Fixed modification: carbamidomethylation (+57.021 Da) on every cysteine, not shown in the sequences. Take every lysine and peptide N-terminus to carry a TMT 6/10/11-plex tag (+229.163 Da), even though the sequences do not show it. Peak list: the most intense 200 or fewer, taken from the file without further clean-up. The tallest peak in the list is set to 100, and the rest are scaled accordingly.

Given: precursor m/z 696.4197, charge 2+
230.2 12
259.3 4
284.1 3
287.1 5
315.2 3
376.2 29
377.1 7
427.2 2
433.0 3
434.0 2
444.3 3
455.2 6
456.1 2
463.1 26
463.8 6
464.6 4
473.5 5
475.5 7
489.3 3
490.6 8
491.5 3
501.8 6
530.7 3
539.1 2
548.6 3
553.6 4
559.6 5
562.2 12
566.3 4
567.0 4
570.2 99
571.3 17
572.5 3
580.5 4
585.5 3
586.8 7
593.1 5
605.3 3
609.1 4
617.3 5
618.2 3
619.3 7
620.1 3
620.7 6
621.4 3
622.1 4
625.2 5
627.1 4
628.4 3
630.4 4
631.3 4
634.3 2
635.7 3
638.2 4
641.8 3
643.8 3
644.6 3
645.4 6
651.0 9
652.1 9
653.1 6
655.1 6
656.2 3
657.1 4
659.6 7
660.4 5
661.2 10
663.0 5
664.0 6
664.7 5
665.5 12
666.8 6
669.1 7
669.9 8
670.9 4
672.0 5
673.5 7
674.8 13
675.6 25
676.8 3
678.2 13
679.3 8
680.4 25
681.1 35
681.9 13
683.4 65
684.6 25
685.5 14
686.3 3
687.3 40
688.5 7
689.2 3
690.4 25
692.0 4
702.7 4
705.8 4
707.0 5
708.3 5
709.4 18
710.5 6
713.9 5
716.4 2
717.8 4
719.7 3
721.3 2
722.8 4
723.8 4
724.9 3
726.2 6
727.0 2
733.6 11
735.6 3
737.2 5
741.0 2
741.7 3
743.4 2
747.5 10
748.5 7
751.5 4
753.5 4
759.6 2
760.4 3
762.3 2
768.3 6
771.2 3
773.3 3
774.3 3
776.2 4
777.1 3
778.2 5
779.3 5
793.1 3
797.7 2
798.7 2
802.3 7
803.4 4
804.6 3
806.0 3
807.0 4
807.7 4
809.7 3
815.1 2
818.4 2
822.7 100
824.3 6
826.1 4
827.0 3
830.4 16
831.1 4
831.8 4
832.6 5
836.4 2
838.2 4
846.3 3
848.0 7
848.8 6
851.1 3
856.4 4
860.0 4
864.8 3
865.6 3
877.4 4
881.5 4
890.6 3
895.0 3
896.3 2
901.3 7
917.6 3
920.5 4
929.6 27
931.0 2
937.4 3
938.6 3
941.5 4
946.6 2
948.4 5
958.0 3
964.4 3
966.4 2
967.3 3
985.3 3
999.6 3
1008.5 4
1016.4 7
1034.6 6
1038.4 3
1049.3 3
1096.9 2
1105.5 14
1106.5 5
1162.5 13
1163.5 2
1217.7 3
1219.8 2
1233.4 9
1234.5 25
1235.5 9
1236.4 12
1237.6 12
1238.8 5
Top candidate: GPADIFVSK (prob. 99%)
Chemical formula: C59[13C]8H108N12[15N]2O17
Calculated monoisotopic mass: 1390.8226 Da
Precursor mass error: +1.6 ppm
Matched intensity: 34%
Bond coverage: 8 of 8
Taxon: Mus musculus
Neutral mass: 1390.825 Da
Residues whose order the peaks leave open: none
What each peak is:
- y1, 376.2
- y2, 463.1
- y3, 562.2
- y4, 709.4
- y5, 822.7
- y7, 1008.5
- y8, 1105.5
- b1, 287.1
- b3, 455.2
- b4, 570.2
- b5, 683.4
- b6, 830.4
- b7, 929.6
- b8, 1016.4
- a3, 427.2
- parent-H2O++, 687.3
- y1 isotope, 377.1
- b3 isotope, 456.1
- b4 isotope, 571.3
- y4 isotope, 710.5
- y8 isotope, 1106.5

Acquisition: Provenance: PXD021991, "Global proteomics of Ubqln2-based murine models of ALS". The study's record names Homo sapiens and Mus musculus. Conditions of this sample: material: hippocampus; tmt channels: Ubqln2 knockout and wild type littermates mixed; method: TMT10-plex SPS-MS3, Orbitrap Fusion; fraction: 1. Proteolysis was carried out with trypsin. MS2 fragmentation method: CID. Low-resolution MS/MS; allow 0.5 m/z on fragment masses.